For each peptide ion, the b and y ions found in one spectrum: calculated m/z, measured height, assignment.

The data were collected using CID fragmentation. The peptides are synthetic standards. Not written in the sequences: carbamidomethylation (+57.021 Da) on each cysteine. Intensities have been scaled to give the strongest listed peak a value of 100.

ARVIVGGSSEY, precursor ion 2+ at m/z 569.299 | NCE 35
182.081 : 19 "y(1)"
228.146 : 4 "b(2)"
311.124 : 6 "y(2)"
327.214 : 4 "b(3)"
370.724 : 4 "b(8) 2+"
398.156 : 9 "y(3)"
414.240 : 2 "b(9) 2+"
440.298 : 56 "b(4)"
478.762 : 48 "b(10) 2+"
485.188 : 6 "y(4)"
539.366 : 100 "b(5)"
542.209 : 16 "y(5)"
596.388 : 16 "b(6)"
599.231 : 53 "y(6)"
653.409 : 19 "b(7)"
698.299 : 41 "y(7)"
740.441 : 35 "b(8)"
811.383 : 3 "y(8)"
827.473 : 27 "b(9)"
910.452 : 7 "y(9)"
956.516 : 84 "b(10)"